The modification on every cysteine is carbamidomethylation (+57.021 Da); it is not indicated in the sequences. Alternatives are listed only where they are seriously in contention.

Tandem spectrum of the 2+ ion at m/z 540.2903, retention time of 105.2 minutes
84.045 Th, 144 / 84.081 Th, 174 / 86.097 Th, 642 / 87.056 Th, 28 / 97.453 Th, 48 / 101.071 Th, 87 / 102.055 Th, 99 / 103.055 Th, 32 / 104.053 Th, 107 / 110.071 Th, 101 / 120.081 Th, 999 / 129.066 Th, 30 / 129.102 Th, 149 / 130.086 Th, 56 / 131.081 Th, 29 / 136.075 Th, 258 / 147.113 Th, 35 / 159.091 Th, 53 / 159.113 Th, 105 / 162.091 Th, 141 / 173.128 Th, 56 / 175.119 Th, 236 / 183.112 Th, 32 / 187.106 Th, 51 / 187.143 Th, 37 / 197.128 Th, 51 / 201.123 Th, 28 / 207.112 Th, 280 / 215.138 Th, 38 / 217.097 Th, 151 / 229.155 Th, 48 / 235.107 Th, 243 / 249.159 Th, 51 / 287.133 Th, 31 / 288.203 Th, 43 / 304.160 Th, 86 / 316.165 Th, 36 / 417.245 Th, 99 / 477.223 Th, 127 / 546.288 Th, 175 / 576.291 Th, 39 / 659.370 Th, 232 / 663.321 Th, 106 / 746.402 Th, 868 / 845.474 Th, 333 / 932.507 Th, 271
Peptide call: FSVSIELER
Estimated probability: 99%
Alternatives: n/a
Precursor error: +0.2 ppm
Matched intensity: 74%
Bond coverage: 8 of 8
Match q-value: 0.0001
Observed mass: 1078.566 Da
Stretches of unproven order: none
Ions assigned: [(175.119, "y1"), (304.160, "y2"), (417.245, "y3"), (546.288, "y4"), (659.370, "y5"), (746.402, "y6"), (845.474, "y7"), (932.507, "y8"), (235.107, "b2"), (287.133, "y2-NH3"), (217.097, "b2-H2O"), (316.165, "b3-H2O"), (207.112, "a2"), (159.113, "internal SV-CO"), (173.128, "internal SI-CO"), (183.112, "internal SI-H2O"), (187.106, "internal SV"), (201.123, "internal SI"), (84.045, "immonium E-H2O"), (86.097, "immonium L/I"), (102.055, "immonium E"), (120.081, "immonium F")]

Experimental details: The digestion used trypsin. Acquisition instrument: Q Exactive Plus.